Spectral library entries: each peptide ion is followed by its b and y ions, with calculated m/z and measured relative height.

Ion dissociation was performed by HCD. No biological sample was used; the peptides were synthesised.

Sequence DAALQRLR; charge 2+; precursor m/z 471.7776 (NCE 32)
	175.119 | 18.0 <y1>
	187.071 | 18.0 <b2>
	258.108 | 17.0 <b3>
	286.685 | 1.0 <y4++>
	288.203 | 4.0 <y2>
	343.227 | 3.0 <y5++>
	371.193 | 2.0 <b4>
	378.746 | 7.0 <y6++>
	414.264 | 100.0 <y7++>
	444.304 | 1.0 <y3>
	572.363 | 3.0 <y4>
	655.352 | 7.0 <b6>
	685.447 | 3.0 <y5>
	756.484 | 2.0 <y6>
	768.436 | 5.0 <b7>

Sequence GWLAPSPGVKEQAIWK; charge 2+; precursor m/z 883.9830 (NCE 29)
	147.113 | 21.9 <y1>
	244.108 | 80.5 <b2>
	333.192 | 29.3 <y2>
	357.192 | 95.1 <b3>
	428.229 | 21.9 <b4>
	446.276 | 7.3 <y3>
	517.313 | 4.9 <y4>
	578.330 | 43.9 <y10++>
	621.846 | 7.3 <y11++>
	645.372 | 4.9 <y5>
	670.372 | 78.0 <y12++>
	705.891 | 31.7 <y13++>
	762.433 | 12.2 <y14++>
	774.414 | 4.9 <y6>
	865.457 | 7.3 <b9>
	902.509 | 9.8 <y7>
	1058.599 | 4.9 <y9>
	1155.652 | 29.3 <y10>
	1242.684 | 12.2 <y11>
	1321.690 | 7.3 <b13>
	1339.737 | 100.0 <y12>
	1410.774 | 17.1 <y13>
	1434.774 | 14.6 <b14>

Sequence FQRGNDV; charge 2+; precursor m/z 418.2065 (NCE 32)
	118.086 | 28.0 <y1>
	233.113 | 20.0 <y2>
	276.134 | 13.0 <b2>
	302.154 | 6.0 <b5++>
	359.667 | 34.0 <b6++>
	432.235 | 10.0 <b3>
	489.257 | 6.0 <b4>
	560.279 | 41.0 <y5>
	603.300 | 44.0 <b5>
	688.337 | 56.0 <y6>
	718.327 | 100.0 <b6>

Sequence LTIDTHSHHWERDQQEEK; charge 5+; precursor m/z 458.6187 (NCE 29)
	147.113 | 10.0 <y1>
	215.139 | 13.0 <b2>
	276.155 | 10.0 <y2>
	462.213 | 11.0 <y10+++>
	466.725 | 3.0 <y7++>
	507.899 | 2.0 <y11+++>
	531.247 | 6.0 <y8++>
	536.910 | 4.0 <y12+++>
	582.596 | 19.0 <y13+++>
	616.279 | 28.0 <y14+++>
	624.286 | 14.0 <y9++>
	654.621 | 100.0 <y15+++>
	661.315 | 2.0 <y5>
	692.316 | 9.0 <y16+++>
	692.816 | 11.0 <y10++>
	761.345 | 8.0 <y11++>
	804.861 | 16.0 <y12++>
	873.391 | 3.0 <y13++>
	1247.565 | 1.0 <y9>